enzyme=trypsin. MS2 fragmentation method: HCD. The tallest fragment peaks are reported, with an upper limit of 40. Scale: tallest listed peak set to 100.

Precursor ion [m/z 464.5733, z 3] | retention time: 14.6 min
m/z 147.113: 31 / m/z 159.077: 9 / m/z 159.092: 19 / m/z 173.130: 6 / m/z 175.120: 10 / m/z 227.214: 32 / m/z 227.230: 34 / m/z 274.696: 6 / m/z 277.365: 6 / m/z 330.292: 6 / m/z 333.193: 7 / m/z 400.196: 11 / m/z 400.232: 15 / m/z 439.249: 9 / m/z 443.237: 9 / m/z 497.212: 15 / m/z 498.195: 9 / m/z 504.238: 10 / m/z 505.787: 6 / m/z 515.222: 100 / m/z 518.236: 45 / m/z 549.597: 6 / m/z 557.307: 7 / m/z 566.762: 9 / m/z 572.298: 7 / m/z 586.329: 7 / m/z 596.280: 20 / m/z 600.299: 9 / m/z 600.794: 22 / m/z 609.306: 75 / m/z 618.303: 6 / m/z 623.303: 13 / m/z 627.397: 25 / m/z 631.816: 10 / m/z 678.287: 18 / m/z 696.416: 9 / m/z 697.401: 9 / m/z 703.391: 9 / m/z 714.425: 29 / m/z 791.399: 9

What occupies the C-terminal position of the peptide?
That is lysine (K).

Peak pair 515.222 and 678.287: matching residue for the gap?
The match is tyrosine (Y): gap 163.065, residue mass 163.063.

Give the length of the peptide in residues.
Its length is 12 residues.

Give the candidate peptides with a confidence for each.
REGGDYSNRPIK
Confidence: very strong

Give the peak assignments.
| m/z | ion |
|---|---|
| 147.113 | y1 |
| 400.196 | b4 |
| 439.249 | y7^2+ |
| 497.212 | b5-H2O |
| 498.195 | b5-NH3 |
| 515.222 | b5 |
| 518.236 | b9^2+ |
| 566.762 | b10^2+ |
| 609.306 | y11-H2O^2+ |
| 618.303 | y11^2+ |
| 623.303 | b11^2+ |
| 627.397 | y5 |
| 678.287 | b6 |
| 696.416 | y6-H2O |
| 697.401 | y6-NH3 |
| 714.425 | y6 |

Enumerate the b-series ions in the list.
b4, b5, b6, b9, b10 and b11.